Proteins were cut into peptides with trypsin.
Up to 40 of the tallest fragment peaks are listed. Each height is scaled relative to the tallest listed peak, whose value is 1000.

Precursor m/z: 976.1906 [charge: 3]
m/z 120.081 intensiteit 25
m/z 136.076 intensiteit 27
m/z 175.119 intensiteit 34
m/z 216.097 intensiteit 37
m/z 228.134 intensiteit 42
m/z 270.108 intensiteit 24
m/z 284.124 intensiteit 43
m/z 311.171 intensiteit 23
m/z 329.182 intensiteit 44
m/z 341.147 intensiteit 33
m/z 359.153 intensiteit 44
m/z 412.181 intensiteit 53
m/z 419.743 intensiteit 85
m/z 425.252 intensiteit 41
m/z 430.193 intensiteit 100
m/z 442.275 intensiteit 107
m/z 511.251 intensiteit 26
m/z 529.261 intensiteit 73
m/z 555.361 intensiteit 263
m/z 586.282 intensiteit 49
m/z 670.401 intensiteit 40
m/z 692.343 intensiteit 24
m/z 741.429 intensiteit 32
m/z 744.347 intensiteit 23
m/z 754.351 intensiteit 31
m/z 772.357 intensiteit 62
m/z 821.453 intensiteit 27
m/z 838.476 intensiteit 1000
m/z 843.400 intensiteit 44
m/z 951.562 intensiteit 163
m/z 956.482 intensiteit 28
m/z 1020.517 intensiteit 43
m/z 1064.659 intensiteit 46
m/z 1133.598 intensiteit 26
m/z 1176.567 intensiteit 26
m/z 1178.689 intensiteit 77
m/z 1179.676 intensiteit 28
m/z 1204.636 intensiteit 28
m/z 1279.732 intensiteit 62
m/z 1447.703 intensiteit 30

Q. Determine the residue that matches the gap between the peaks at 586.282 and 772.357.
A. The separation is 186.075, consistent with tryptophan (W) at residue mass 186.079.

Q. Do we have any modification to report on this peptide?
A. No modifications to list.

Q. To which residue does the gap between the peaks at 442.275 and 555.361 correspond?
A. Gap: 113.086 | Match: leucine or isoleucine (L/I) | Residue mass: 113.084

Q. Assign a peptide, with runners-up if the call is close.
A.
* AADTAVGWALGYMLNLTNLIPADLPGLR	confident

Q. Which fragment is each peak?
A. y8 at 838.476 | y5 at 555.361 | y9 at 951.562 | y4 at 442.275 | b5 at 430.193 | y8^2+ at 419.743 | y11 at 1178.689 | b6 at 529.261 | y12 at 1279.732 | b8 at 772.357 | b5-H2O at 412.181 | b7 at 586.282 | int(NLT) at 329.182 | b9 at 843.400 | b4 at 359.153 | int(PAD) at 284.124 | int(LN) at 228.134 | y4-NH3 at 425.252 | int(TN) at 216.097 | y1 at 175.119 | b4-H2O at 341.147 | y7 at 741.429 | b8-H2O at 754.351 | b10 at 956.482 | immonium Y at 136.076 | y8-NH3 at 821.453 | b12 at 1176.567 | b6-H2O at 511.251 | int(NLT-H2O) at 311.171

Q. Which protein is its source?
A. Ectonucleoside triphosphate diphosphohydrolase 2 (Entpd2, O55026), residues 429 to 456.